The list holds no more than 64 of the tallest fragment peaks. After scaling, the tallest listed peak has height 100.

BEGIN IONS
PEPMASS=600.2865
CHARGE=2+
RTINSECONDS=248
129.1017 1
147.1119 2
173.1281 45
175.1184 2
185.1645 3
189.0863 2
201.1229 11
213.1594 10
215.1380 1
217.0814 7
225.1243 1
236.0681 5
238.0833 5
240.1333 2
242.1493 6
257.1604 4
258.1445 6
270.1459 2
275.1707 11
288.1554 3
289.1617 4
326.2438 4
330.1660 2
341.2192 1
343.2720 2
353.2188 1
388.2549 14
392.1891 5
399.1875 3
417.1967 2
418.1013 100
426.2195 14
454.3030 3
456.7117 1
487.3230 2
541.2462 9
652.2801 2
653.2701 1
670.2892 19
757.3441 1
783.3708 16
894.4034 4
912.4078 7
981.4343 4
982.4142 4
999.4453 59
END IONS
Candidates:
  SISEIEDHNR [very high, 99%]
Molecular formula: C48H78N16O20
Monoisotopic mass: 1198.5578 Da
Backbone bonds with an ion: 8 of 9
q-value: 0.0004
Assigned peaks: a2 (173.1281), y1 (175.1184), int. SE-CO (189.0863), b2 (201.1229), int. SE (217.0814), b3-H2O (270.1459), b3 (288.1554), y2 (289.1617), int. ISE (330.1660), y6 2+ (392.1891), b4-H2O (399.1875), b4 (417.1967), y3 (426.2195), y7 2+ (456.7117), y4 (541.2462), y5-H2O (652.2801), y5 (670.2892), y6 (783.3708), y7-H2O (894.4034), y7 (912.4078), y8-H2O (981.4343), y8-NH3 (982.4142), y8 (999.4453)

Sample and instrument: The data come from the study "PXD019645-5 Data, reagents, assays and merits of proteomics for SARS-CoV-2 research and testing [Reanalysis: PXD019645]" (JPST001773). Protease: trypsin. Acquisition instrument: Orbitrap Fusion Lumos.